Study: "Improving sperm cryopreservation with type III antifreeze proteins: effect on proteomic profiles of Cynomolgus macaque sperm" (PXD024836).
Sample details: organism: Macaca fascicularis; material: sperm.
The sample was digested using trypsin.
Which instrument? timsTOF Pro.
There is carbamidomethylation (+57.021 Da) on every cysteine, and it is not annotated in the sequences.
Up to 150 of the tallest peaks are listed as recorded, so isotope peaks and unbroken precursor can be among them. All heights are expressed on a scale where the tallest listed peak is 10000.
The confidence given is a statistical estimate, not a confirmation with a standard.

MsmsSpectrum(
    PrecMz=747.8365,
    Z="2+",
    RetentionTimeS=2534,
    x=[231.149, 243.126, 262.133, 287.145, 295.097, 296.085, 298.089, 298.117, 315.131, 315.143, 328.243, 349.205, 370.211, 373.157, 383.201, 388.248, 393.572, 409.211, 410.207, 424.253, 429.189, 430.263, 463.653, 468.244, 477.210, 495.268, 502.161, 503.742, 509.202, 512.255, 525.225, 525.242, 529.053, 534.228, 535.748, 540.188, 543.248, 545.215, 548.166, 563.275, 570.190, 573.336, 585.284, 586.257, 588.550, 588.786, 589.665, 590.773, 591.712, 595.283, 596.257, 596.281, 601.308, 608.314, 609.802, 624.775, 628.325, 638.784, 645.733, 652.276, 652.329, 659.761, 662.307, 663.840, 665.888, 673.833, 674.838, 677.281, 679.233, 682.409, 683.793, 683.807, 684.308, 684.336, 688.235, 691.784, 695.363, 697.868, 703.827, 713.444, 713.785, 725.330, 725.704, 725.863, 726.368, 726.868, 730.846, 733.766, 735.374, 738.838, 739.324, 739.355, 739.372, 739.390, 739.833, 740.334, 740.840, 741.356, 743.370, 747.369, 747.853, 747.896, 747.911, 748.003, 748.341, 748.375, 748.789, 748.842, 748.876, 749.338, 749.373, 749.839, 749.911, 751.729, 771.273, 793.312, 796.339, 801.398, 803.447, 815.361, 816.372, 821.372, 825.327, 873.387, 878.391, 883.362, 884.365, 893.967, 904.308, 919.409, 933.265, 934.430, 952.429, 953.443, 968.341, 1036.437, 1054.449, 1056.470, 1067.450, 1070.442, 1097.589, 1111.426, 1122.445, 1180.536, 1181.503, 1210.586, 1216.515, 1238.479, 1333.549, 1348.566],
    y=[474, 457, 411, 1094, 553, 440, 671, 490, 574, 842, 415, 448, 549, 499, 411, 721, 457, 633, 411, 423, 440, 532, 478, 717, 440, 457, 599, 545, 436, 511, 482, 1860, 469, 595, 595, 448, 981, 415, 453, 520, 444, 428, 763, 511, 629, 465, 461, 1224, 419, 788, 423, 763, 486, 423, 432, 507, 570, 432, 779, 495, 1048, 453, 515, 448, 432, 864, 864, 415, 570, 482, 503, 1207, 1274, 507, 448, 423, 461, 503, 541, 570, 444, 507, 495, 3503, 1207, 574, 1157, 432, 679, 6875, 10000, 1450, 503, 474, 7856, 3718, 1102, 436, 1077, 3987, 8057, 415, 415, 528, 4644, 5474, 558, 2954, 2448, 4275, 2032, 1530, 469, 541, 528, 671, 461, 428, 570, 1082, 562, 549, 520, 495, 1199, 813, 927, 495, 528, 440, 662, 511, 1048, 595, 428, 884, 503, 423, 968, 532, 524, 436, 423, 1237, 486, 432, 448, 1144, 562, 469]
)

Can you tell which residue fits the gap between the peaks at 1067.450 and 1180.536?
The step is 113.086; leucine or isoleucine (L/I) has residue mass 113.084 and matches it.

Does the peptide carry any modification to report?
No, nothing to report.

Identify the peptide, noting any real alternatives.
QWIDHGYWFDK [99%]

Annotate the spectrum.
409.21 = y3 | 595.28 = y4 | 815.36 = y6 | 952.43 = y7 | 1067.45 = y8 | 534.23 = y8^2 | 1180.54 = y9 | 590.77 = y9^2 | 683.81 = y10^2 | 315.14 = b2 | 543.25 = b4 | 1348.57 = b10 | 934.43 = y7-H2O | 525.23 = y8-H2O^2 | 298.12 = b2-NH3 | 525.24 = b4-H2O | 662.31 = b5-H2O | 883.36 = b7-NH3 | 1216.52 = b9-NH3 | 287.15 = a2 | 738.84 = p-H2O^2 | 739.32 = p-NH3^2 | 684.31 = y10^2 13C

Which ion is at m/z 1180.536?
m/z 1180.536: y9, the last 9 residues (IDHGYWFDK), charge 1+.

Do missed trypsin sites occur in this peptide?
No, none.

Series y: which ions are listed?
y3, y4, y6, y7, y8, y9 and y10.

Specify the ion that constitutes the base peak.
Peak at m/z 739.324, assigned p-NH3^2: the whole peptide after loss of ammonia.